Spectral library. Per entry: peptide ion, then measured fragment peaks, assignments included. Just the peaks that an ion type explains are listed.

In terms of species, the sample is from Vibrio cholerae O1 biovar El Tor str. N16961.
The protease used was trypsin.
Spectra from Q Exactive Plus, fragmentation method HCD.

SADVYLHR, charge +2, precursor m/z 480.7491
110.071	44 imm H,
131.081	62 a2,
136.075	36 imm Y,
159.076	50 b2,
175.118	52 y1,
187.071	12 int AD,
274.102	59 b3,
312.178	19 y2,
425.259	33 y3,
588.323	100 y4,
687.391	34 y5,
785.394	11 y6-17,
802.417	75 y6
Match probability: 0.99

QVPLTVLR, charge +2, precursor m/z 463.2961
101.071	2 a1,
175.119	8 y1,
183.113	26 int TV-18,
183.148	12 int PL-28,
200.139	35 a2,
201.123	4 int TV,
210.123	10 b2-18,
211.108	2 b2-17,
211.144	4 int PL,
228.134	6 b2,
288.203	2 y2,
294.181	2 int PLT-18,
312.191	3 int PLT,
340.726	2 y6-18^2,
349.731	7 y6^2,
387.272	3 y3,
411.260	3 int VPLT,
488.318	24 y4,
601.402	15 y5,
680.444	2 y6-18,
681.432	4 y6-17,
698.455	100 y6
Match probability: 0.99

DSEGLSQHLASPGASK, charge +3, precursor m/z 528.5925
102.055	49 imm E,
110.071	35 imm H,
129.102	28 y1-18,
130.086	13 y1-17,
143.117	14 int GL-28,
147.112	20 y1,
171.112	11 int GL,
175.071	100 a2,
185.055	33 b2-18,
187.070	11 int EG,
203.065	52 b2,
234.143	36 y2,
314.096	30 b3-18,
353.155	16 int SQH,
434.237	19 y9^2,
459.254	73 y5,
466.242	10 int LSQH,
541.781	30 y11^2,
546.286	44 y6,
598.323	10 y12^2,
617.323	76 y7,
626.832	45 y13^2,
682.345	17 y14-18^2,
691.354	13 y14^2,
730.405	58 y8,
867.464	41 y9
Match probability: 0.99

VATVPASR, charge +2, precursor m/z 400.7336
143.117	24 a2,
171.112	23 b2,
173.092	3 int AT,
173.128	12 int TV-28,
175.118	14 y1,
183.112	5 int TV-18,
201.122	4 int TV,
215.623	9 y4^2,
254.148	24 b3-18,
262.149	2 y2,
272.158	10 b3,
298.176	3 int TVP,
333.186	3 y3,
353.217	4 b4-18,
412.228	3 y4-18,
413.212	12 y4-17,
430.238	100 y4,
529.307	11 y5,
630.354	53 y6,
701.391	23 y7
Match probability: 0.99